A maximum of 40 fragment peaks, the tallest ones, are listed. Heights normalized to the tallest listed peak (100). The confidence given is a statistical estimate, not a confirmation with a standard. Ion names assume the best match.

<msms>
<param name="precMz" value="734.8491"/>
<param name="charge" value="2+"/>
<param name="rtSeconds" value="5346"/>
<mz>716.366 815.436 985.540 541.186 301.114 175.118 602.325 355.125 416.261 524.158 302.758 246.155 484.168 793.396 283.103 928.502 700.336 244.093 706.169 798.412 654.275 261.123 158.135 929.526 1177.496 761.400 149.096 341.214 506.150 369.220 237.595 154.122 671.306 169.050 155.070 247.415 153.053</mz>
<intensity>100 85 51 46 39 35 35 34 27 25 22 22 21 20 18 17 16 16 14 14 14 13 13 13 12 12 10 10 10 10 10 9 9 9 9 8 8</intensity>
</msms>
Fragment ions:
y7	716.366
y8	815.436
y10	985.540
b5	541.186
NEG internal	301.114
y1	175.118
y6	602.325
b3	355.125
y4	416.261
b5-NH3	524.158
y2	246.155
b4	484.168
NEG-H2O internal	283.103
EN internal	244.093
y8-NH3	798.412
b6	654.275
Peptide: (-17.03)-QENEGLVNGEGIAR
P(correct): 99%
Molecular formula: C60H97N19O24
Precursor mass error: -8.0 ppm
Bond coverage: 9 of 13
Protein: Enhancer of polycomb-like protein (CHLRE_03g196400v5, A0A2K3DYQ1)
Protein positions: 360-373
Species: Chlamydomonas reinhardtii
Measured neutral mass: 1467.684 Da

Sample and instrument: The sample derives from Chlamydomonas reinhardtii. Conditions of this sample: material: cells; extract: N-terminal peptides enriched by strong cation exchange; mix: wild type (light label) and metacaspase mutant (heavy label). The digest was prepared with trypsin. Peptides were fragmented with HCD and the spectra were recorded on Q Exactive HF.